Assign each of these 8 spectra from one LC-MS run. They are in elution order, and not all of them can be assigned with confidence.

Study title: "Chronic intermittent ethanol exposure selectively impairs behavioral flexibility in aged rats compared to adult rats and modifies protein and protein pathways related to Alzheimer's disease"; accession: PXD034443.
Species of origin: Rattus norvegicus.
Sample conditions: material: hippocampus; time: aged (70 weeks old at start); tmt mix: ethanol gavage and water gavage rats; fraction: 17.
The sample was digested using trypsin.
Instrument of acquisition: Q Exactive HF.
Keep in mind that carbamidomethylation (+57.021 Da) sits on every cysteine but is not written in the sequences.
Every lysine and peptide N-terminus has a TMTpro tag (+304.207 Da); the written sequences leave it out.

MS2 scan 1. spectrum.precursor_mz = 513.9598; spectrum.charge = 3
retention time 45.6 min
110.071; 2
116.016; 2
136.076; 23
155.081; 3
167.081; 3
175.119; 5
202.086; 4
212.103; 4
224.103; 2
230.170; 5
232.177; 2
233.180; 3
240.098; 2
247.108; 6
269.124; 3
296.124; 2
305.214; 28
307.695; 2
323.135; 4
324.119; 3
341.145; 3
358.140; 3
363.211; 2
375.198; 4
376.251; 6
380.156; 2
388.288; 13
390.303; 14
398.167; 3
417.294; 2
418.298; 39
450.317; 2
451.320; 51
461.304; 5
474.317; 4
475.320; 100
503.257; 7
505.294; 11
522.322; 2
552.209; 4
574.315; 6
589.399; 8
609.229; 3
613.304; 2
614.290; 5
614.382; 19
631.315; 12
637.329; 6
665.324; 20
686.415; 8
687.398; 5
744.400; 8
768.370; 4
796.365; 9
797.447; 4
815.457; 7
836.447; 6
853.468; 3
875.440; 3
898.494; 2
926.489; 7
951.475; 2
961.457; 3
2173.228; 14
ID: LGPNEQ[Ammonia-loss]YK [fair, 75%]; alternatively other [speculative, 25%]
Fragment ions:
110.071; 2 unknown
116.016; 2 unknown
136.076; 23 imm(Y)
155.081; 3 internal GP
167.081; 3 unknown
175.119; 5 unknown
202.086; 4 unknown
212.103; 4 internal PN
224.103; 2 unknown
230.170; 5 unknown
232.177; 2 unknown
233.180; 3 unknown
240.098; 2 unknown
247.108; 6 unknown
269.124; 3 internal GPN
296.124; 2 unknown
305.214; 28 cleaved tag
307.695; 2 y2++
323.135; 4 internal PNE-H2O
324.119; 3 unknown
341.145; 3 internal PNE
358.140; 3 unknown
363.211; 2 y3++
375.198; 4 unknown
376.251; 6 unknown
380.156; 2 unknown
388.288; 13 unknown
390.303; 14 a1+
398.167; 3 internal GPNE
417.294; 2 unknown
418.298; 39 b1+
450.317; 2 unknown
451.320; 51 y1+
461.304; 5 unknown
474.317; 4 unknown
475.320; 100 b2+
503.257; 7 unknown
505.294; 11 unknown
522.322; 2 unknown
552.209; 4 unknown
574.315; 6 unknown
589.399; 8 unknown
609.229; 3 unknown
613.304; 2 unknown
614.290; 5 unknown
614.382; 19 y2+
631.315; 12 unknown
637.329; 6 unknown
665.324; 20 unknown
686.415; 8 b4+
687.398; 5 unknown
744.400; 8 unknown
768.370; 4 unknown
796.365; 9 unknown
797.447; 4 b5-H2O+
815.457; 7 b5+
836.447; 6 y4-H2O+
853.468; 3 unknown
875.440; 3 unknown
898.494; 2 a6+
926.489; 7 b6+
951.475; 2 y5-NH3+
961.457; 3 unknown
2173.228; 14 unknown

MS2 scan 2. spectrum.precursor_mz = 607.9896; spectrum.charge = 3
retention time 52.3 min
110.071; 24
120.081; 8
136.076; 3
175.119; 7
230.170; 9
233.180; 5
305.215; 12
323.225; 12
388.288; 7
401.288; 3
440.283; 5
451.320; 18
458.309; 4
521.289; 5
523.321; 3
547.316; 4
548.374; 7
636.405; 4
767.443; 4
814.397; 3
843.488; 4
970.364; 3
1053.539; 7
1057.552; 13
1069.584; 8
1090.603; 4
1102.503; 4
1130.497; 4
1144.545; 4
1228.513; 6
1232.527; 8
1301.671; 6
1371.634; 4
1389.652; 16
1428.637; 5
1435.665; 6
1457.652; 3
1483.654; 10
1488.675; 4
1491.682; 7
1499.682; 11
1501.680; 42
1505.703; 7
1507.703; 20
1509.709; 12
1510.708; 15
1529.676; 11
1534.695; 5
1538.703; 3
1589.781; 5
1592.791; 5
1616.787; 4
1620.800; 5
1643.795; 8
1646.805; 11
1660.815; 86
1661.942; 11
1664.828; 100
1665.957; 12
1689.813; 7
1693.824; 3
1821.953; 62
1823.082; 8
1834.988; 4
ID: SEMTPEELQK, carrying a sodium ion in place of a proton (+21.982 Da) at an undetermined site [speculative, 30%]; alternatively other [fair, 70%]
Fragment ions:
110.071; 24 unknown
120.081; 8 unknown
136.076; 3 unknown
175.119; 7 unknown
230.170; 9 unknown
233.180; 5 unknown
305.215; 12 cleaved tag
323.225; 12 unknown
388.288; 7 unknown
401.288; 3 unknown
440.283; 5 unknown
451.320; 18 y1+
458.309; 4 unknown
521.289; 5 b2+
523.321; 3 unknown
547.316; 4 unknown
548.374; 7 unknown
636.405; 4 unknown
767.443; 4 unknown
814.397; 3 unknown
843.488; 4 y4+
970.364; 3 unknown
1053.539; 7 unknown
1057.552; 13 unknown
1069.584; 8 y6+
1090.603; 4 unknown
1102.503; 4 a7+
1130.497; 4 b7+
1144.545; 4 unknown
1228.513; 6 unknown
1232.527; 8 unknown
1301.671; 6 y8+
1371.634; 4 b9+
1389.652; 16 unknown
1428.637; 5 unknown
1435.665; 6 unknown
1457.652; 3 unknown
1483.654; 10 unknown
1488.675; 4 unknown
1491.682; 7 unknown
1499.682; 11 unknown
1501.680; 42 unknown
1505.703; 7 unknown
1507.703; 20 unknown
1509.709; 12 unknown
1510.708; 15 unknown
1529.676; 11 unknown
1534.695; 5 unknown
1538.703; 3 unknown
1589.781; 5 unknown
1592.791; 5 unknown
1616.787; 4 unknown
1620.800; 5 unknown
1643.795; 8 unknown
1646.805; 11 unknown
1660.815; 86 unknown
1661.942; 11 unknown
1664.828; 100 unknown
1665.957; 12 unknown
1689.813; 7 unknown
1693.824; 3 unknown
1821.953; 62 precursor+
1823.082; 8 unknown
1834.988; 4 unknown

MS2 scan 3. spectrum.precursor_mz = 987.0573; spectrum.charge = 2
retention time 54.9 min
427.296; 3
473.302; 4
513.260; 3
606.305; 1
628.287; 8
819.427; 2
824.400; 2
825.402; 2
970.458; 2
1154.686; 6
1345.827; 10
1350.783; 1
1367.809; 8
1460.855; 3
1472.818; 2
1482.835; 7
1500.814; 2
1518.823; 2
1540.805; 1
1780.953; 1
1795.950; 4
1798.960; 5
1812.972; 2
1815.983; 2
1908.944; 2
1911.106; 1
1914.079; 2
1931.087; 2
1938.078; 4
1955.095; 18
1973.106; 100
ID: not identified

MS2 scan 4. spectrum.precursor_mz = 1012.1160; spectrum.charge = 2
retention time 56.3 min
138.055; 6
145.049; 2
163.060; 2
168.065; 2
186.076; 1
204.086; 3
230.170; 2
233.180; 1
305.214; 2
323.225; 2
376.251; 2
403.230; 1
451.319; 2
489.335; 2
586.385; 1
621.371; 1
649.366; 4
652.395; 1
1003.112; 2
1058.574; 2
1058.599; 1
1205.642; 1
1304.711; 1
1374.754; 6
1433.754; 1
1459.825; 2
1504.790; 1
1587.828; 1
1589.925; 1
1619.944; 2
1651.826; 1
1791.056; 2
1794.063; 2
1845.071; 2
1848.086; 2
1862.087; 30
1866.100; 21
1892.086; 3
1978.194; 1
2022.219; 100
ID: VKETELELK plus a sodium ion in place of a proton (+21.982 Da), site not determined [tentative, 40%]; alternatively other [tentative, 60%]
Fragment ions:
138.055; 6 unknown
145.049; 2 unknown
163.060; 2 unknown
168.065; 2 unknown
186.076; 1 unknown
204.086; 3 unknown
230.170; 2 unknown
233.180; 1 unknown
305.214; 2 cleaved tag
323.225; 2 unknown
376.251; 2 unknown
403.230; 1 unknown
451.319; 2 y1+
489.335; 2 unknown
586.385; 1 unknown
621.371; 1 unknown
649.366; 4 unknown
652.395; 1 unknown
1003.112; 2 precursor-H2O++
1058.574; 2 unknown
1058.599; 1 y6+
1205.642; 1 unknown
1304.711; 1 unknown
1374.754; 6 unknown
1433.754; 1 unknown
1459.825; 2 b7+
1504.790; 1 unknown
1587.828; 1 unknown
1589.925; 1 unknown
1619.944; 2 y8+
1651.826; 1 unknown
1791.056; 2 unknown
1794.063; 2 unknown
1845.071; 2 unknown
1848.086; 2 unknown
1862.087; 30 unknown
1866.100; 21 unknown
1892.086; 3 unknown
1978.194; 1 unknown
2022.219; 100 unknown

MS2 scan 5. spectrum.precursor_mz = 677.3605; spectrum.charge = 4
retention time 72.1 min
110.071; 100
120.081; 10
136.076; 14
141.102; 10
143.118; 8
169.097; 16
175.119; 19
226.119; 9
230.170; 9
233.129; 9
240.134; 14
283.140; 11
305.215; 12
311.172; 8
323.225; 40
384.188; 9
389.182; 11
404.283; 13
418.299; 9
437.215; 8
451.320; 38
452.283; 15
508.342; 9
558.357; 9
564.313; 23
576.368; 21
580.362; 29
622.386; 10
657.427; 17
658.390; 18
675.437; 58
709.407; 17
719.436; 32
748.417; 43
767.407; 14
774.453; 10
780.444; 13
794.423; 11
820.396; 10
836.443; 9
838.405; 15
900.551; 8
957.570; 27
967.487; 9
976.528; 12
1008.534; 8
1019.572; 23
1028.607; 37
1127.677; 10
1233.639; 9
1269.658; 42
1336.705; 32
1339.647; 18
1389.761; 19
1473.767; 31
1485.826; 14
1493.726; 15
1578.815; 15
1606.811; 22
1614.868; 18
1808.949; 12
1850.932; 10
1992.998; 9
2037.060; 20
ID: VCPLPTTEDPGLPFHPNGK plus a sodium ion in place of a proton (+21.982 Da), site not determined [good, 90%]
Fragment ions:
110.071; 100 imm(H)
120.081; 10 imm(F)
136.076; 14 unknown
141.102; 10 unknown
143.118; 8 unknown
169.097; 16 unknown
175.119; 19 unknown
226.119; 9 unknown
230.170; 9 unknown
233.129; 9 unknown
240.134; 14 unknown
283.140; 11 unknown
305.215; 12 cleaved tag
311.172; 8 unknown
323.225; 40 unknown
384.188; 9 unknown
389.182; 11 unknown
404.283; 13 b1+
418.299; 9 unknown
437.215; 8 unknown
451.320; 38 y1+
452.283; 15 unknown
508.342; 9 y2+
558.357; 9 unknown
564.313; 23 b2+
576.368; 21 unknown
580.362; 29 unknown
622.386; 10 y3+
657.427; 17 unknown
658.390; 18 unknown
675.437; 58 unknown
709.407; 17 unknown
719.436; 32 y4+
748.417; 43 unknown
767.407; 14 unknown
774.453; 10 b4+
780.444; 13 unknown
794.423; 11 unknown
820.396; 10 unknown
836.443; 9 unknown
838.405; 15 unknown
900.551; 8 unknown
957.570; 27 unknown
967.487; 9 unknown
976.528; 12 unknown
1008.534; 8 unknown
1019.572; 23 unknown
1028.607; 37 unknown
1127.677; 10 unknown
1233.639; 9 unknown
1269.658; 42 unknown
1336.705; 32 unknown
1339.647; 18 b9+
1389.761; 19 unknown
1473.767; 31 unknown
1485.826; 14 unknown
1493.726; 15 b11+
1578.815; 15 a12+
1606.811; 22 b12+
1614.868; 18 unknown
1808.949; 12 unknown
1850.932; 10 b14+
1992.998; 9 unknown
2037.060; 20 unknown

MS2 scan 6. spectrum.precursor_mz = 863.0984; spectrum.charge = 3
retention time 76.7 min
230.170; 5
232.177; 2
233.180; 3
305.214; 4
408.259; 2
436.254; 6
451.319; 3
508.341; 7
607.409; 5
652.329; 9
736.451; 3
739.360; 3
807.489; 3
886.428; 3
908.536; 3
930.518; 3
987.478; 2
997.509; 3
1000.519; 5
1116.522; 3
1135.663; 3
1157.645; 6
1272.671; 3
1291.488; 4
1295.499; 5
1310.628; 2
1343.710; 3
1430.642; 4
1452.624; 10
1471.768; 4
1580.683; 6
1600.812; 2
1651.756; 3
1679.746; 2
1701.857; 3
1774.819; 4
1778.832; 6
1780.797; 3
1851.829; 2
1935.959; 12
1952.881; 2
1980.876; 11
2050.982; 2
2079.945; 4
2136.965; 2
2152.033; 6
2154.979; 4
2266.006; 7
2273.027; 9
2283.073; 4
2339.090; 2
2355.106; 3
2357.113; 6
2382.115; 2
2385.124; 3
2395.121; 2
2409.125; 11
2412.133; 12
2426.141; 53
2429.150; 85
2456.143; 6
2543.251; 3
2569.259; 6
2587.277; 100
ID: MTDSFTEQADQVTAEVGK with a sodium ion in place of a proton (+21.982 Da) (unlocalised) [good, 90%]
Species: Rattus norvegicus
Fragment ions:
230.170; 5 unknown
232.177; 2 unknown
233.180; 3 unknown
305.214; 4 cleaved tag
408.259; 2 a1+
436.254; 6 b1+
451.319; 3 y1+
508.341; 7 y2+
607.409; 5 y3+
652.329; 9 b3+
736.451; 3 y4+
739.360; 3 b4+
807.489; 3 y5+
886.428; 3 b5+
908.536; 3 y6+
930.518; 3 unknown
987.478; 2 b6+
997.509; 3 unknown
1000.519; 5 unknown
1116.522; 3 b7+
1135.663; 3 y8+
1157.645; 6 unknown
1272.671; 3 y9+
1291.488; 4 unknown
1295.499; 5 unknown
1310.628; 2 unknown
1343.710; 3 y10+
1430.642; 4 unknown
1452.624; 10 b10+
1471.768; 4 y11+
1580.683; 6 b11+
1600.812; 2 y12+
1651.756; 3 a12+
1679.746; 2 b12+
1701.857; 3 y13+
1774.819; 4 unknown
1778.832; 6 unknown
1780.797; 3 b13+
1851.829; 2 b14+
1935.959; 12 y15+
1952.881; 2 a15+
1980.876; 11 b15+
2050.982; 2 y16+
2079.945; 4 b16+
2136.965; 2 b17+
2152.033; 6 y17+
2154.979; 4 unknown
2266.006; 7 unknown
2273.027; 9 unknown
2283.073; 4 unknown
2339.090; 2 unknown
2355.106; 3 unknown
2357.113; 6 unknown
2382.115; 2 unknown
2385.124; 3 unknown
2395.121; 2 unknown
2409.125; 11 unknown
2412.133; 12 unknown
2426.141; 53 unknown
2429.150; 85 unknown
2456.143; 6 unknown
2543.251; 3 unknown
2569.259; 6 unknown
2587.277; 100 precursor+

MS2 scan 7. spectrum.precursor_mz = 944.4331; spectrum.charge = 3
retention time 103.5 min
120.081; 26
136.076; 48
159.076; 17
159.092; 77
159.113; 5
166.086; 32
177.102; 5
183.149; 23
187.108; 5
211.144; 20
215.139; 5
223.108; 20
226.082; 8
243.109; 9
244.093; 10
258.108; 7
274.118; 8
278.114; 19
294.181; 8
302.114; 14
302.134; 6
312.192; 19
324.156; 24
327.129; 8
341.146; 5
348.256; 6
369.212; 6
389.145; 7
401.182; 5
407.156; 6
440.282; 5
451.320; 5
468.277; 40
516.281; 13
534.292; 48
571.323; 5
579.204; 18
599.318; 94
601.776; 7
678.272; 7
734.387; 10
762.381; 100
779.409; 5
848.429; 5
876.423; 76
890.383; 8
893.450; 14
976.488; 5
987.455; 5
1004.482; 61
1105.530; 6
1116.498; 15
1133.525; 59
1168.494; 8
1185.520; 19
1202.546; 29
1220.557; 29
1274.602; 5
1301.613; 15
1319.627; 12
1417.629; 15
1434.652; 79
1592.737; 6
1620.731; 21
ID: YMYNQESVDWVGDYNEPLTGF [firm, 99%]
Monoisotopic mass: 2830.2757 Da | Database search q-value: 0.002 | Cleavage: one end was not made by the enzyme
Fragment ions:
120.081; 26 imm(F)
136.076; 48 imm(Y)
159.076; 17 internal TG
159.092; 77 imm(W)
159.113; 5 internal SV-CO
166.086; 32 y1+
177.102; 5 unknown
183.149; 23 internal PL-CO
187.108; 5 internal SV
211.144; 20 internal PL
215.139; 5 internal LT
223.108; 20 y2+
226.082; 8 internal NE-H2O
243.109; 9 internal NQ
244.093; 10 internal NE
258.108; 7 internal QE
274.118; 8 internal DW-CO
278.114; 19 internal YN
294.181; 8 internal PLT-H2O
302.114; 14 internal DW
302.134; 6 internal SVD
312.192; 19 internal PLT
324.156; 24 y3+
327.129; 8 unknown
341.146; 5 internal NEP
348.256; 6 unknown
369.212; 6 internal PLTG
389.145; 7 internal YNE-H2O
401.182; 5 internal VDW
407.156; 6 internal YNE
440.282; 5 a1+
451.320; 5 unknown
468.277; 40 b1+
516.281; 13 y5-H2O+
534.292; 48 y5+
571.323; 5 a2+
579.204; 18 unknown
599.318; 94 b2+
601.776; 7 unknown
678.272; 7 unknown
734.387; 10 a3+
762.381; 100 b3+
779.409; 5 unknown
848.429; 5 a4+
876.423; 76 b4+
890.383; 8 unknown
893.450; 14 unknown
976.488; 5 a5+
987.455; 5 b5-NH3+
1004.482; 61 b5+
1105.530; 6 a6+
1116.498; 15 b6-NH3+
1133.525; 59 b6+
1168.494; 8 unknown
1185.520; 19 unknown
1202.546; 29 b7-H2O+
1220.557; 29 b7+
1274.602; 5 unknown
1301.613; 15 b8-H2O+
1319.627; 12 b8+
1417.629; 15 b9-NH3+
1434.652; 79 b9+
1592.737; 6 a10+
1620.731; 21 b10+

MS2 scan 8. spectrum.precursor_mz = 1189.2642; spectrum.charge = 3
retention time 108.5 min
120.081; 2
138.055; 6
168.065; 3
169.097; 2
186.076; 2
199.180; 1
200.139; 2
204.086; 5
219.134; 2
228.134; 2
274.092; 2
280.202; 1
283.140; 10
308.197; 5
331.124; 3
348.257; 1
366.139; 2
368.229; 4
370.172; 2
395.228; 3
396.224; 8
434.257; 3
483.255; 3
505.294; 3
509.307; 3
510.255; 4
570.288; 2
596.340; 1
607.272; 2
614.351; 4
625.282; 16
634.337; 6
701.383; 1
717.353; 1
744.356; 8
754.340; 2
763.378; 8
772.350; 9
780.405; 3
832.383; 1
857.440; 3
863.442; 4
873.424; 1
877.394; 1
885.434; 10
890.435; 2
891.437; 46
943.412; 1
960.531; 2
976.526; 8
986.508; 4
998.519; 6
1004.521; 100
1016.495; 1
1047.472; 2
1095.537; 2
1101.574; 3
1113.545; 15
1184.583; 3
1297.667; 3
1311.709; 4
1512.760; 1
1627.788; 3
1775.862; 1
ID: EAEEQLPPLSDDFLLDALSQDFSSPANILS [good, 90%]
Monoisotopic mass: 3564.7684 Da | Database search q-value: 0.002 | Species: Rattus norvegicus | Cleavage: one end was not made by the enzyme
Fragment ions:
120.081; 2 imm(F)
138.055; 6 unknown
168.065; 3 unknown
169.097; 2 internal PA
186.076; 2 unknown
199.180; 1 unknown
200.139; 2 internal NI-CO
204.086; 5 unknown
219.134; 2 y2+
228.134; 2 internal NI
274.092; 2 unknown
280.202; 1 unknown
283.140; 10 internal PAN
308.197; 5 internal LPP
331.124; 3 internal SQD
348.257; 1 unknown
366.139; 2 unknown
368.229; 4 unknown
370.172; 2 internal SPAN
395.228; 3 internal PPLS
396.224; 8 internal PANI
434.257; 3 b1+
483.255; 3 unknown
505.294; 3 b2+
509.307; 3 internal PANIL
510.255; 4 internal PPLSD
570.288; 2 unknown
596.340; 1 y6-H2O+
607.272; 2 unknown
614.351; 4 y6+
625.282; 16 internal PPLSDD
634.337; 6 b3+
701.383; 1 y7+
717.353; 1 unknown
744.356; 8 unknown
754.340; 2 unknown
763.378; 8 b4+
772.350; 9 unknown
780.405; 3 unknown
832.383; 1 unknown
857.440; 3 unknown
863.442; 4 a5+
873.424; 1 b5-H2O+
877.394; 1 unknown
885.434; 10 unknown
890.435; 2 unknown
891.437; 46 b5+
943.412; 1 unknown
960.531; 2 unknown
976.526; 8 a6+
986.508; 4 b6-H2O+
998.519; 6 unknown
1004.521; 100 b6+
1016.495; 1 unknown
1047.472; 2 unknown
1095.537; 2 unknown
1101.574; 3 b7+
1113.545; 15 unknown
1184.583; 3 unknown
1297.667; 3 unknown
1311.709; 4 b9+
1512.760; 1 unknown
1627.788; 3 unknown
1775.862; 1 b13+